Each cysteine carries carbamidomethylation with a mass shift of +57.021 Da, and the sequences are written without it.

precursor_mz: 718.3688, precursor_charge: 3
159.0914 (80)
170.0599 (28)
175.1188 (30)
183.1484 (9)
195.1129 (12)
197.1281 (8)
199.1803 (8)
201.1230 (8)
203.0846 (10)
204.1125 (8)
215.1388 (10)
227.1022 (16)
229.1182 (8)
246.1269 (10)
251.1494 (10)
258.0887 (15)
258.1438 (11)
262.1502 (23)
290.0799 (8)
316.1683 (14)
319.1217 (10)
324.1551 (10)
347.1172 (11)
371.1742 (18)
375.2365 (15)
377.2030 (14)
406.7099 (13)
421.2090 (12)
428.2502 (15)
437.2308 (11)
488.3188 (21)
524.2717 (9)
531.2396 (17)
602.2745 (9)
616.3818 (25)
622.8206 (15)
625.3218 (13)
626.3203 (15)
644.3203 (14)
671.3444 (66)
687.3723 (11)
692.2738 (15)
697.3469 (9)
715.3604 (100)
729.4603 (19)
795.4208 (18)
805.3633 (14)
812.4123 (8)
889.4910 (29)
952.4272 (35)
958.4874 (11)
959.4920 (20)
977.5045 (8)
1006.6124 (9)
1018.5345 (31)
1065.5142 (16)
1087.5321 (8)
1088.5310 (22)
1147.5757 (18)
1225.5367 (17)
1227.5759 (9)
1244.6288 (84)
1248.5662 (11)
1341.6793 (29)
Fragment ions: 175.12 [y1], 262.15 [y2], 375.24 [y3], 488.32 [y4], 616.38 [y5], 729.46 [y6], 889.49 [y7], 1018.53 [y8], 1147.58 [y9], 1244.63 [y10], 622.82 [y10++], 1341.68 [y11], 671.34 [y11++], 531.24 [b5], 644.32 [b6], 715.36 [b7], 812.41 [b8], 406.71 [b8++], 697.35 [b7-H2O], 195.11 [int PP], 201.12 [int LS], 227.10 [int PE], 229.12 [int DI], 258.14 [int EK], 290.08 [int EC], 324.16 [int PPE], 421.21 [int PPPE], 428.25 [int KDIA]
Rank 1: ASEKDIAPPPEECLQLLSR - near certain
PTMs: only the fixed ones
Theoretical neutral mass: 2152.0834 Da
Explained intensity: 55%
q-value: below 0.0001
Protein match: Nuclear pore complex protein Nup88 (NUP88, Q99567)
Protein positions: 549-567
Neutral mass: 2152.085 Da
Residues the ladder does not order: A1-D5
Further peaks fit a co-eluting peptide: WCEYGLTFTEK (2+), giving 347.12 [b2], 377.20 [y3], 524.27 [y4], 625.32 [y5], 795.42 [y7], 958.49 [y8], 1087.53 [y9]

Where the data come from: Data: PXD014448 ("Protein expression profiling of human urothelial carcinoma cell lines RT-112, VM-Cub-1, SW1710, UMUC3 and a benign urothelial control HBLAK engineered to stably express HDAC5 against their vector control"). Sample from Homo sapiens. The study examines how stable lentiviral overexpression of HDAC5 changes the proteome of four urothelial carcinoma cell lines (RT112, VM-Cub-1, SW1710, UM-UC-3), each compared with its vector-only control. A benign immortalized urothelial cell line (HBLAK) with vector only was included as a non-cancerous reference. Experimental condition: strain: VM-CUB-1; material: cultured cells; genotype: HDAC5 overexpression (lentiviral); health: urothelial carcinoma; medium: DMEM GlutaMAX with 10% fetal calf serum. Digestion: trypsin. For these measurements the instrument was Q Exactive and fragmentation was done by HCD.